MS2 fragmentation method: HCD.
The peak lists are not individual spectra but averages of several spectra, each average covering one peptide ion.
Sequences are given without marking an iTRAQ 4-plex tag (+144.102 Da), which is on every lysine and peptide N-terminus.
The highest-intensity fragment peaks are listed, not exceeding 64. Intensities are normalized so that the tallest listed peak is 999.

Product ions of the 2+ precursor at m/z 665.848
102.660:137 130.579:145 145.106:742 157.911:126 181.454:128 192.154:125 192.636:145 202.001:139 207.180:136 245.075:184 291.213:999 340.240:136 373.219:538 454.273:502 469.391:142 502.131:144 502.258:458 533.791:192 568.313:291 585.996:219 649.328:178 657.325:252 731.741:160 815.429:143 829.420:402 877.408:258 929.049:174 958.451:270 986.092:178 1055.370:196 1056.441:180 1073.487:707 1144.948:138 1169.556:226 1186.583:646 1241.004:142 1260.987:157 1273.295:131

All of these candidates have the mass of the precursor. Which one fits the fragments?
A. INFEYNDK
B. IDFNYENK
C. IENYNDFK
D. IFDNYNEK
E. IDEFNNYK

E, peptide IDEFNNYK.

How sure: confident
Ions assigned:
145.106: cleaved tag
245.075: int DE
291.213: y1
373.219: b2
454.273: y2
502.258: b3
568.313: y3
649.328: b4
657.325: precursor-NH3++
829.420: y5
877.408: b6
958.451: y6
1056.441: y7-NH3
1073.487: y7